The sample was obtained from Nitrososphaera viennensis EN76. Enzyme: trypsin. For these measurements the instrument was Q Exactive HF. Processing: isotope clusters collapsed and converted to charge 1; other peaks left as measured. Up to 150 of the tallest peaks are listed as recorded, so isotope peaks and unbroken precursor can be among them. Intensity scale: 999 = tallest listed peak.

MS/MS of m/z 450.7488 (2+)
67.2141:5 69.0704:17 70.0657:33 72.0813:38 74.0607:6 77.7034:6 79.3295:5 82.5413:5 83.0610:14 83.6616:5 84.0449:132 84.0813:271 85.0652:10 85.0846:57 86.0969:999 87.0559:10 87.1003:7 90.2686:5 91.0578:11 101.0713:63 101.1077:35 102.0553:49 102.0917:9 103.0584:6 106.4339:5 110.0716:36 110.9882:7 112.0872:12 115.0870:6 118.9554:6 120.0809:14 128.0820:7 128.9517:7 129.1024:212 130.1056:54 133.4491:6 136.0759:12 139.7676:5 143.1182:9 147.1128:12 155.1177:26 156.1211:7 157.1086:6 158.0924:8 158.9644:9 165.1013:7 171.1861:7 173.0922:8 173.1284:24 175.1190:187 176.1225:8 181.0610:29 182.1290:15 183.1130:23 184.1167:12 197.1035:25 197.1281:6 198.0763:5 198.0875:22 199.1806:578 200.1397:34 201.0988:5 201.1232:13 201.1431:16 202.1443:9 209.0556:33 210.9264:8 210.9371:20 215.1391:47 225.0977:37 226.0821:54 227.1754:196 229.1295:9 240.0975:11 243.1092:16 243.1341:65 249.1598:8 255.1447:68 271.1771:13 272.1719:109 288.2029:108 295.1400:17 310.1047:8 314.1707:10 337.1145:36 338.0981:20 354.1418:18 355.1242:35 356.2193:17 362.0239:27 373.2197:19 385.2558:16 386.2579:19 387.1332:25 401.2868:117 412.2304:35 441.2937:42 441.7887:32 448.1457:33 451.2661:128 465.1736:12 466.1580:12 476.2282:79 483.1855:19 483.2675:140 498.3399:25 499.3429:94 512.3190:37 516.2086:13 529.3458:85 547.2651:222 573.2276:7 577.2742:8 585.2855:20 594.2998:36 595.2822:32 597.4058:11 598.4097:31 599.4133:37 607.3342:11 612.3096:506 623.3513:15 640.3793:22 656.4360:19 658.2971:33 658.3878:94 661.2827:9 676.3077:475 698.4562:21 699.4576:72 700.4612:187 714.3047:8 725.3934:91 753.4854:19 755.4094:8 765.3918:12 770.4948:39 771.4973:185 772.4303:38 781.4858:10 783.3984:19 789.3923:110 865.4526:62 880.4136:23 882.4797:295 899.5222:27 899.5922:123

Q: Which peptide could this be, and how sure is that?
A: QNEQLIR
Confidence in the match: 99%

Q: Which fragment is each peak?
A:
175.12,y1
288.20,y2
401.29,y3
529.35,y4
658.39,y5
772.43,y6
243.11,b2
157.11,y1-18
158.09,y1-17
271.18,y2-17
512.32,y4-17
640.38,y5-18
755.41,y6-17
225.10,b2-18
226.08,b2-17
354.14,b3-18
355.12,b3-17
483.19,b4-17
595.28,b5-18
101.07,a1
84.04,immonium E-18
86.10,immonium L/I
87.06,immonium N
102.06,immonium E
112.09,immonium R-17
87.10,immonium L/I 13C
103.06,immonium E 13C
176.12,y1 13C

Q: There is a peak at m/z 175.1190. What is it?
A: m/z 175.1190 is y1: the last residue (R), charge 1+.

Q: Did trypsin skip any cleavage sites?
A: The peptide contains none.

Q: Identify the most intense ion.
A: For m/z 86.0969, the assignment is immonium L/I: the immonium ion of leucine or isoleucine.

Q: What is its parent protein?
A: histidine kinase (NVIE_005590, A0A060HDF3), residues 317 to 323.